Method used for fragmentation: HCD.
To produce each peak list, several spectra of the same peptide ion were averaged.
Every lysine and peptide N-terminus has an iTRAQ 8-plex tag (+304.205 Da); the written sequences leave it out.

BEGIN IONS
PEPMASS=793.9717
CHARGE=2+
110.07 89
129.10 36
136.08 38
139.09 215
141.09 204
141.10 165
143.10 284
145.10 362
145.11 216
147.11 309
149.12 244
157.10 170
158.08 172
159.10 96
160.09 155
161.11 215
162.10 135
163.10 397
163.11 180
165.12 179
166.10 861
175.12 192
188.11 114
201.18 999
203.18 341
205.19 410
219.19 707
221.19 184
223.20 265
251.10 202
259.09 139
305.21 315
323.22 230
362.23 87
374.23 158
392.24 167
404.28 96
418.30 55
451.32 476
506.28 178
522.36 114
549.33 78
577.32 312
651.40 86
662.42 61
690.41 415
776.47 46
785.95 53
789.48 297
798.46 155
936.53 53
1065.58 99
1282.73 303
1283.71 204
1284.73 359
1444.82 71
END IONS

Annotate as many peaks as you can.
451.32 [y1], 522.36 [y2], 651.40 [y3], 798.46 [y4], 392.24 [b1], 506.28 [b2], 577.32 [b3], 690.41 [b4], 789.48 [b5], 936.53 [b6], 1065.58 [b7], 549.33 [a3], 662.42 [a4], 305.21 [intact tag]

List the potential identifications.
SNALVFEAK, very strong

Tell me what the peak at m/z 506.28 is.
m/z 506.28 is labelled b2, which refers to the first 2 residues (SN), charge 1+.

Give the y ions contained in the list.
y1, y2, y3 and y4.

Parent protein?
Intermembrane transport protein PqiB (pqiB, P43671), residues 526 to 534.